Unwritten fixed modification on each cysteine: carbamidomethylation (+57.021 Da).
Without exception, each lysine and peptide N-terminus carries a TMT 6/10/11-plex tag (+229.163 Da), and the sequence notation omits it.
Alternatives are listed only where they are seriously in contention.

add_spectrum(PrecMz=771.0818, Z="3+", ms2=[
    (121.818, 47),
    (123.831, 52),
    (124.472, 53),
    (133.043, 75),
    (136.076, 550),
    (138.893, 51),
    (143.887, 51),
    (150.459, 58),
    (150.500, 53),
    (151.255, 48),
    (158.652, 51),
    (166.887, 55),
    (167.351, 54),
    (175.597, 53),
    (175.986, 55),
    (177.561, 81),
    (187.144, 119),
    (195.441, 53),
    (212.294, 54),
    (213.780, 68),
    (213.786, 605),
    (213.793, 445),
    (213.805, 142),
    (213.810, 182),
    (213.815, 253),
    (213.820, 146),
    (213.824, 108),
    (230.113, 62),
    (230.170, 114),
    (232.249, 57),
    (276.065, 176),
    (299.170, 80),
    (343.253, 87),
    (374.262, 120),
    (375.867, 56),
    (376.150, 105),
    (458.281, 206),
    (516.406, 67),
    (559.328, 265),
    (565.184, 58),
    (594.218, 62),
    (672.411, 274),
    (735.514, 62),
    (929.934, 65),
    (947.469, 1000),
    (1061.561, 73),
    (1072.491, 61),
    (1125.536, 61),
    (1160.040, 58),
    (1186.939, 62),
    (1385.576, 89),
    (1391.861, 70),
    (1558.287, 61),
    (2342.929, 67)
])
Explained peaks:
m/z 133.043: Imm-C(cam)
m/z 136.076: Imm-Y
m/z 230.170: whole tag
m/z 299.170: int(QAV)
m/z 343.253: b1
m/z 458.281: b2
m/z 559.328: b3
m/z 672.411: b4
m/z 947.469: b6
Putative IDs: {"LDTLCDLYETLTITQAVI": "75%"}
Measured neutral mass: 2310.224 Da

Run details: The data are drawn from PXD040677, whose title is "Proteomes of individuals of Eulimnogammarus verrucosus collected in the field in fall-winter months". Whole animals ground in liquid nitrogen, SDS lysis, SP3 reduction, alkylation, trypsin digestion and TMT 10-plex labelling; nano-UPLC C18 reversed-phase 150 min gradient, Q Exactive HF, HCD; MaxQuant processing. The sample: organism: Eulimnogammarus verrucosus; material: whole body; setting: lake littoral, field collected. The protein sample was treated with trypsin for digestion. The instrument was Q Exactive HF. Peaks come from MaxQuant's processed lists, in which most multiply charged fragments are given as 1+.